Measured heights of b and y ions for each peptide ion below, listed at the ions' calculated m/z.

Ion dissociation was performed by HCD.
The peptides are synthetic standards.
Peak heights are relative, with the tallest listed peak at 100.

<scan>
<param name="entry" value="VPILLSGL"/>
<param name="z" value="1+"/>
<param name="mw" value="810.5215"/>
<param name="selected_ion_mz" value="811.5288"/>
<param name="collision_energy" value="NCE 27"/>
<mz>197.128 276.155 310.213 389.239 423.297 502.324 536.381 615.408 623.413 680.434 712.460</mz>
<ab>10 12 29 7 93 28 100 2 44 20 21</ab>
<ann>"b2" "y3" "b3" "y4" "b4" "y5" "b5" "y6" "b6" "b7" "y7"</ann>
</scan>

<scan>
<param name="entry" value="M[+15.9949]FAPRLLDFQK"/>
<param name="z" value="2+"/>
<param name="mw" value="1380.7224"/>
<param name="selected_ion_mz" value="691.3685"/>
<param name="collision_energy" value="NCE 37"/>
<mz>147.113 275.171 295.111 366.148 422.240 423.239 480.752 508.798 537.267 544.317 617.851 619.302 763.435 845.470 960.497 1016.589 1087.626 1107.566 1234.694 1235.624</mz>
<ab>52 12 34 26 31 3 9 9 9 5 7 5 3 5 100 38 21 17 3 9</ab>
<ann>"y1" "y2" "b2" "b3" "y3" "b7²⁺" "b8²⁺" "y8²⁺" "y4" "y9²⁺" "y10²⁺" "b5" "y6" "b7" "b8" "y8" "y9" "b9" "y10" "b10"</ann>
</scan>

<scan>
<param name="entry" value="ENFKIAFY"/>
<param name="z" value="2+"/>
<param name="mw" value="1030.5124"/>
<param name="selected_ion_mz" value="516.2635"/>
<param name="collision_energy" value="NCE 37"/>
<mz>182.081 244.093 329.150 391.161 400.187 519.256 632.340 641.366 703.377 788.434</mz>
<ab>100 17 26 6 2 2 6 8 11 5</ab>
<ann>"y1" "b2" "y2" "b3" "y3" "b4" "b5" "y5" "b6" "y6"</ann>
</scan>

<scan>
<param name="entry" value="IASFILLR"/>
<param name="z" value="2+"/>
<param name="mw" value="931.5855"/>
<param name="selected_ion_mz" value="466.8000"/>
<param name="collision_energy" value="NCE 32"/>
<mz>175.119 185.128 272.160 288.203 401.287 419.229 514.371 532.313 661.440 748.472 819.509</mz>
<ab>12 25 4 5 18 3 26 1 17 100 58</ab>
<ann>"y1" "b2" "b3" "y2" "y3" "b4" "y4" "b5" "y5" "y6" "y7"</ann>
</scan>

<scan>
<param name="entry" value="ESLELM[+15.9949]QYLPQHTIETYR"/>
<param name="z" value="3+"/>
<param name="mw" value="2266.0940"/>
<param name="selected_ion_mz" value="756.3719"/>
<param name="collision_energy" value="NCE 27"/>
<mz>175.119 217.082 330.166 439.230 459.209 460.235 524.265 568.273 572.293 572.791 629.333 710.865 774.894 782.404 848.412 904.954 919.463 969.475 1026.017 1069.533 1123.534 1144.575 1257.659 1420.722</mz>
<ab>6 8 5 4 7 5 4 4 3 100 28 18 22 13 59 40 12 28 9 4 5 35 6 3</ab>
<ann>"y1" "b2" "b3" "y3" "b4" "y7²⁺" "y8²⁺" "y4" "b5" "y9²⁺" "y10²⁺" "y11²⁺" "y12²⁺" "y6" "y13²⁺" "y14²⁺" "y7" "y15²⁺" "y16²⁺" "y17²⁺" "b9" "y9" "y10" "y11"</ann>
</scan>

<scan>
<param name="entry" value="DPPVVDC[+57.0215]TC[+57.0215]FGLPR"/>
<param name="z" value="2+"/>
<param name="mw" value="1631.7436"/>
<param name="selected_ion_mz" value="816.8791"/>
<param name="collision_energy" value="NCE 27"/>
<mz>175.119 213.087 272.172 310.140 385.256 409.208 442.277 508.277 589.346 612.779 623.304 710.839 749.376 759.366 783.334 850.424 884.382 1010.455 1044.412 1125.482 1191.481 1224.550 1248.502 1323.618 1361.586 1420.671</mz>
<ab>8 55 52 60 8 63 18 43 11 2 11 91 14 93 5 17 4 34 2 100 3 97 3 23 8 88</ab>
<ann>"y1" "b2" "y2" "b3" "y3" "b4" "y4" "b5" "y5" "y10²⁺" "b6" "y12²⁺" "y6" "y13²⁺" "b7" "y7" "b8" "y8" "b9" "y9" "b10" "y10" "b11" "y11" "b12" "y12"</ann>
</scan>

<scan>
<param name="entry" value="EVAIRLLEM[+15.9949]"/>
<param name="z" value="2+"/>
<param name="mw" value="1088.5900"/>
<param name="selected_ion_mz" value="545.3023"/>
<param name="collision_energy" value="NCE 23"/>
<mz>166.053 229.118 295.096 300.155 395.728 408.180 413.239 431.247 462.779 480.781 521.264 569.341 677.365 682.425 790.449 795.509 861.486 924.551</mz>
<ab>98 33 64 12 2 14 4 12 2 2 11 7 48 9 25 50 100 42</ab>
<ann>"y1" "b2" "y2" "b3" "y6²⁺" "y3" "b4" "y7²⁺" "b8²⁺" "y8²⁺" "y4" "b5" "y5" "b6" "y6" "b7" "y7" "b8"</ann>
</scan>

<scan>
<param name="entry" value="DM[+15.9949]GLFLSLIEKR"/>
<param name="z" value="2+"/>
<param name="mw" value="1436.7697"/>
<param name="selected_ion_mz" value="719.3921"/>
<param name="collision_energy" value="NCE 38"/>
<mz>175.119 263.070 303.214 320.091 373.232 429.774 432.257 433.175 503.308 545.341 580.244 588.361 658.425 745.457 858.541 1005.609 1118.693 1175.715</mz>
<ab>33 56 40 100 1 1 13 13 3 15 4 2 17 69 61 87 9 33</ab>
<ann>"y1" "b2" "y2" "b3" "y6²⁺" "y7²⁺" "y3" "b4" "y8²⁺" "y4" "b5" "y10²⁺" "y5" "y6" "y7" "y8" "y9" "y10"</ann>
</scan>

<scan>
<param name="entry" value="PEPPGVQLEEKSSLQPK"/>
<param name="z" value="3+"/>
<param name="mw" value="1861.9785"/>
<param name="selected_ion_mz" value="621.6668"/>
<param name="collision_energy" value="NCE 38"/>
<mz>147.113 227.103 244.166 324.155 372.224 394.237 458.759 478.230 485.308 572.340 577.298 579.822 643.851 659.372 693.385 705.357 721.896 770.422 787.467 818.949 916.510 1045.552 1158.636 1286.695</mz>
<ab>18 43 100 3 5 3 2 4 3 9 6 2 4 27 8 3 8 30 10 21 10 10 8 3</ab>
<ann>"y1" "b2" "y2" "b3" "y3" "y7²⁺" "y8²⁺" "b5" "y4" "y5" "b6" "y10²⁺" "y11²⁺" "y6" "y12²⁺" "b7" "y13²⁺" "y14²⁺" "y7" "y15²⁺" "y8" "y9" "y10" "y11"</ann>
</scan>

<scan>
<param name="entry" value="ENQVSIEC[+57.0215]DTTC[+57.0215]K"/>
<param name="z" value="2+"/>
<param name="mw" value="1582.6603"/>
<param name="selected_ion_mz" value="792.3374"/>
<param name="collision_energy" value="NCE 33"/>
<mz>147.113 244.093 307.143 372.151 408.191 471.220 509.239 558.252 624.266 784.296 913.339 1026.423 1113.455 1212.524 1340.582</mz>
<ab>3 14 20 38 24 7 20 1 12 27 49 23 100 27 3</ab>
<ann>"y1" "b2" "y2" "b3" "y3" "b4" "y4" "b5" "y5" "y6" "y7" "y8" "y9" "y10" "y11"</ann>
</scan>

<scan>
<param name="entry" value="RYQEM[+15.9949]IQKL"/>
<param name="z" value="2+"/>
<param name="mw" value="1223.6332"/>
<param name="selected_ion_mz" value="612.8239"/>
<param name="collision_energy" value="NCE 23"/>
<mz>132.102 260.197 362.658 388.255 419.200 448.230 483.229 501.340 547.277 577.273 648.375 724.308 837.392 965.451 1068.539 1093.546</mz>
<ab>1 34 10 8 7 5 6 2 16 11 3 21 45 100 1 2</ab>
<ann>"y1" "y2" "b5²⁺" "y3" "b6²⁺" "b3" "b7²⁺" "y4" "b8²⁺" "b4" "y5" "b5" "b6" "b7" "y8" "b8"</ann>
</scan>

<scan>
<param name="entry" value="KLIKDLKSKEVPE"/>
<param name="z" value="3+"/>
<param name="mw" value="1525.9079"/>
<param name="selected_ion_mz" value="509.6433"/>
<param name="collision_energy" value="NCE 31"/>
<mz>148.060 242.186 245.113 344.182 355.270 408.727 420.289 465.269 483.365 527.853 586.830 592.374 598.392 601.319 641.908 643.372 688.351 699.914 711.476 816.446</mz>
<ab>8 7 100 3 4 4 3 34 2 3 4 6 14 1 36 11 10 11 3 2</ab>
<ann>"y1" "b2" "y2" "y3" "b3" "y7²⁺" "b7²⁺" "y8²⁺" "b4" "b9²⁺" "y10²⁺" "b10²⁺" "b5" "y5" "b11²⁺" "y11²⁺" "y6" "y12²⁺" "b6" "y7"</ann>
</scan>